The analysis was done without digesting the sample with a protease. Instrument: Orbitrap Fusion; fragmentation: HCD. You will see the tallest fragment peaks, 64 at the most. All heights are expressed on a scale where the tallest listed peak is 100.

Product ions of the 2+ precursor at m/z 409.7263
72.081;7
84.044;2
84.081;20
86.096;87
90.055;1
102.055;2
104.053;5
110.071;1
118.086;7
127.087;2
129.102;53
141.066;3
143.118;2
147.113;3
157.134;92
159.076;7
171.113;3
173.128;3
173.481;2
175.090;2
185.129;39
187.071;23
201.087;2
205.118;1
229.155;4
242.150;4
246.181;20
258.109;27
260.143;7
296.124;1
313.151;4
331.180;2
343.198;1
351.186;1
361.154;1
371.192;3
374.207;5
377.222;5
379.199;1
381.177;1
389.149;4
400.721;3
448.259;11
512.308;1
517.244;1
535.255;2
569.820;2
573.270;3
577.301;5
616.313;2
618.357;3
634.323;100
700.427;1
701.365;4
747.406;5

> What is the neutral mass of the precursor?
Computed: 817.438 Da. Method: (m/z − 1.00728) × 2.

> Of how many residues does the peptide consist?
Number of residues: 8.

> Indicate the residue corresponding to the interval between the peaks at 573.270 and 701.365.
The gap equals 128.095 and corresponds to lysine (K), which has a residue mass of 128.095.

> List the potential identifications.
ALGEAMKV
Estimated probability: 99%
Not ruled out: n/a

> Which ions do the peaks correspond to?
72.081 = V immonium, 84.044 = E-H2O immonium, 84.081 = K-NH3 immonium, 86.096 = L/I immonium, 102.055 = E immonium, 104.053 = M immonium, 118.086 = y(1), 143.118 = int(LG-CO), 157.134 = a(2), 159.076 = int(GE-CO), 171.113 = int(LG), 185.129 = b(2), 187.071 = int(GE), 201.087 = int(EA), 229.155 = y(2)-NH3, 242.150 = b(3), 246.181 = y(2), 258.109 = int(GEA), 260.143 = int(MK), 331.180 = int(AMK), 343.198 = a(4), 351.186 = b(7)^2, 371.192 = b(4), 374.207 = y(7)^2, 377.222 = y(3), 389.149 = int(GEAM), 400.721 = precursor-H2O^2, 448.259 = y(4), 573.270 = b(6), 577.301 = y(5), 616.313 = y(6)-H2O, 634.323 = y(6), 701.365 = b(7), 747.406 = y(7)

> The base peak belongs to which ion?
The peak at m/z 634.323 is assigned to y(6), which represents the last 6 residues (GEAMKV), charge 1+.

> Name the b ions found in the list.
b2, b3, b4, b6 and b7.

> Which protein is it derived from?
Tetratricopeptide repeat protein 28 (TTC28, Q96AY4), residues 1685 to 1692.